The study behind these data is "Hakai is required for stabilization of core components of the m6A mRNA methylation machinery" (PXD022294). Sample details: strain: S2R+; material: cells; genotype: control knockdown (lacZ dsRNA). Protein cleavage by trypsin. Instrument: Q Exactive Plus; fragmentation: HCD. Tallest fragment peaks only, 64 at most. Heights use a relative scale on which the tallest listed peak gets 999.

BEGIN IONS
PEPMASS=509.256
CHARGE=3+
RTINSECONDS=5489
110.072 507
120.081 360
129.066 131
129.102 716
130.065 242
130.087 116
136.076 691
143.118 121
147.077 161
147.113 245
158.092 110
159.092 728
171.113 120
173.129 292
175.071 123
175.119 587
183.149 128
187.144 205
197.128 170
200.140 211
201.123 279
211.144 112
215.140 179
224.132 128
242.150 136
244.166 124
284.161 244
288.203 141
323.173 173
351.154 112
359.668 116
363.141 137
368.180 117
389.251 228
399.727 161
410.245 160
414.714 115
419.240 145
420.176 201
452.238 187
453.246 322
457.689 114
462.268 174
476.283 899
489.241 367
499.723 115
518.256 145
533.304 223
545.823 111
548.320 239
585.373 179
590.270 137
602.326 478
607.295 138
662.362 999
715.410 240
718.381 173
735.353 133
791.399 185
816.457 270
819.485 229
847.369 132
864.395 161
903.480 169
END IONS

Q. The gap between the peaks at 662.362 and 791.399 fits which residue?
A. The gap amounts to 129.037; the matching residue is glutamate (E) at residue mass 129.043.

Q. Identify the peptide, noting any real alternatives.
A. QNHLNQEWSTLR
Match confidence: almost certain
Other candidates: -

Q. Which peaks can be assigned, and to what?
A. 110.07 [immonium H], 158.09 [y1-NH3], 159.09 [immonium W], 175.12 [y1], 288.20 [y2], 323.17 [y5-NH3(2+)], 359.67 [b6-NH3(2+)], 363.14 [b3-NH3], 368.18 [b6(2+)], 389.25 [y3], 476.28 [y4], 590.27 [b5-NH3], 607.30 [b5], 662.36 [y5], 735.35 [b6], 791.40 [y6], 847.37 [b7-NH3], 864.40 [b7]
Further peaks fit a co-eluting peptide: LSTLLENAR (2+), giving 201.12 [b2], 489.24 [y4], 602.33 [y5], 715.41 [y6], 816.46 [y7]